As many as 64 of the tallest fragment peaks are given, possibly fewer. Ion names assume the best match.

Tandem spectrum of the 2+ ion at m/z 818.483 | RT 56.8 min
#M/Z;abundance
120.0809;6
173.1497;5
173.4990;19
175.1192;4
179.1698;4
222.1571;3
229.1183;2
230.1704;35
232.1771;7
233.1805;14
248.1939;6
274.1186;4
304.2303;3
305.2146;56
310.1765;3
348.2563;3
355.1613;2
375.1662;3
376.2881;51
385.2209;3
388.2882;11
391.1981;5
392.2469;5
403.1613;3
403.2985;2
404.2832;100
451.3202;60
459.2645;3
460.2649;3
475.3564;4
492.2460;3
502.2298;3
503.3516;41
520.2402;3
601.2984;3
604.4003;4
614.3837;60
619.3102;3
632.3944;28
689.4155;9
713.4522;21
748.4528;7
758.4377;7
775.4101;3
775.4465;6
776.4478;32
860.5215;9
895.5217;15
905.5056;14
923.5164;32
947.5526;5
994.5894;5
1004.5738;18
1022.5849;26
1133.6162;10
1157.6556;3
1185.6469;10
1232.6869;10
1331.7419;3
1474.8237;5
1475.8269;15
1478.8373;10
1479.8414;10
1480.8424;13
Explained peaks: 451.3202 = y1 +K(tmtpro), 614.3837 = y2 +Y, 713.4522 = y3 +V, 860.5215 = y4 +F, 947.5526 = y5 +S, 1004.5738 = y6 +G, 1133.6162 = y7 +E, 1232.6869 = y8 +V, 404.2832 = b1 +(tmtpro)-V, 503.3516 = b2 +V, 632.3944 = b3 +E, 689.4155 = b4 +G, 776.4478 = b5 +S, 923.5164 = b6 +F, 1022.5849 = b7 +V, 1185.6469 = b8 +Y, 758.4377 = b5-H2O, 905.5056 = b6-H2O, 376.2881 = a1, 475.3564 = a2, 604.4003 = a3, 748.4528 = a5, 895.5217 = a6, 994.5894 = a7, 1157.6556 = a8, 229.1183 = internal-VE, 391.1981 = internal-GSFV, 120.0809 = Imm-F, 305.2146 = tag ion
Possible sequences:
1) (tmtpro)-VVEGSFVYK(tmtpro) (prob. 99%)
Elemental formula: C65[13C]14H124N12[15N]4O20
Bonds covered: 8 of 8
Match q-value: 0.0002
Source protein: Rab GDP dissociation inhibitor alpha (Gdi1, P50398)
Protein positions: 104-112
Protein's organism: Rattus norvegicus
Neutral mass: 1634.951 Da
Order taken from the database: none

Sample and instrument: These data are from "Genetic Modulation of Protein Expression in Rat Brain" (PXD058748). Sample: Rattus norvegicus. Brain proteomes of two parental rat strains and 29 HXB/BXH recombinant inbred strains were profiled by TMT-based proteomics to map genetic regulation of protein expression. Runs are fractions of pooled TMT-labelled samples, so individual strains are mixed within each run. Proteolysis was carried out with trypsin. Acquisition details: instrument Orbitrap Fusion, fragmentation HCD.